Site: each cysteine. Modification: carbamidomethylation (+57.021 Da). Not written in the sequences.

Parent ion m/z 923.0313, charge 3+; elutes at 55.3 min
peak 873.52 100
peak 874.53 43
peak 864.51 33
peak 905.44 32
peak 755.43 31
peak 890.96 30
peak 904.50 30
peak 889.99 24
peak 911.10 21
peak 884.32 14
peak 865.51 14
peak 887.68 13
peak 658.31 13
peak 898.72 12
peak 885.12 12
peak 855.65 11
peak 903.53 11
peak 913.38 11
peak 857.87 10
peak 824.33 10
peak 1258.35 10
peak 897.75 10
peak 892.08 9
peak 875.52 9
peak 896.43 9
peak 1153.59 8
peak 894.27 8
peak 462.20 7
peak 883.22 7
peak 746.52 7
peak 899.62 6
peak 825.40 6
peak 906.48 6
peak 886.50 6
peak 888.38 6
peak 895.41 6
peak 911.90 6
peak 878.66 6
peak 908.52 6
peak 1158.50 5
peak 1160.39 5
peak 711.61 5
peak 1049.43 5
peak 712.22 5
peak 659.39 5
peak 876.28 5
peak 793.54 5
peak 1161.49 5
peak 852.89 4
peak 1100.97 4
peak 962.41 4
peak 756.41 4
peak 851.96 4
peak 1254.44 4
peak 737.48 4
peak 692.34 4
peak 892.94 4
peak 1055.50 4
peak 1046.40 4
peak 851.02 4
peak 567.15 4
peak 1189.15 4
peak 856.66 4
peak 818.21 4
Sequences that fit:
  GNS[+79.9663]LDSDECSLSSGTQSSGCPVAESR	75%
  GNSLDS[+79.9663]DECSLSSGTQSSGCPVAESR	5%
Positional isomers that this scan does not fully resolve.
Assigned peaks under the best match:
peak 873.52 100 "?"
peak 874.53 43 "?"
peak 864.51 33 "?"
peak 905.44 32 "?"
peak 755.43 31 "y15(2+)"
peak 890.96 30 "?"
peak 904.50 30 "?"
peak 889.99 24 "?"
peak 911.10 21 "?"
peak 884.32 14 "?"
peak 865.51 14 "?"
peak 887.68 13 "?"
peak 658.31 13 "y6"
peak 898.72 12 "?"
peak 885.12 12 "?"
peak 855.65 11 "y17(2+)"
peak 903.53 11 "b17(2+)"
peak 913.38 11 "?"
peak 857.87 10 "?"
peak 824.33 10 "?"
peak 1258.35 10 "b11"
peak 897.75 10 "b18-98(2+)"
peak 892.08 9 "?"
peak 875.52 9 "?"
peak 896.43 9 "?"
peak 1153.59 8 "b22(2+)"
peak 894.27 8 "?"
peak 462.20 7 "y4"
peak 883.22 7 "?"
peak 746.52 7 "?"
peak 899.62 6 "?"
peak 825.40 6 "?"
peak 906.48 6 "?"
peak 886.50 6 "?"
peak 888.38 6 "?"
peak 895.41 6 "?"
peak 911.90 6 "?"
peak 878.66 6 "?"
peak 908.52 6 "?"
peak 1158.50 5 "y22(2+)"
peak 1160.39 5 "?"
peak 711.61 5 "?"
peak 1049.43 5 "y10"
peak 712.22 5 "?"
peak 659.39 5 "y6 M+1"
peak 876.28 5 "?"
peak 793.54 5 "?"
peak 1161.49 5 "?"
peak 852.89 4 "?"
peak 1100.97 4 "y21(2+)"
peak 962.41 4 "y9"
peak 756.41 4 "?"
peak 851.96 4 "?"
peak 1254.44 4 "?"
peak 737.48 4 "?"
peak 692.34 4 "?"
peak 892.94 4 "?"
peak 1055.50 4 "?"
peak 1046.40 4 "?"
peak 851.02 4 "?"
peak 567.15 4 "b5"
peak 1189.15 4 "b23(2+)"
peak 856.66 4 "?"
peak 818.21 4 "?"

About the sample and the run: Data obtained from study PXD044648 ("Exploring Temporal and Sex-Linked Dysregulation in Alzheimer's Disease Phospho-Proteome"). The sample material stems from Mus musculus. The sample: material: hippocampus; time: 9 months of age; extract: TiO2-enriched phosphopeptides. The protein sample was treated with trypsin for digestion. Tandem mass spectra were obtained on LTQ Orbitrap Elite by means of CID fragmentation. The fragment scans are low resolution (about ±0.5 m/z).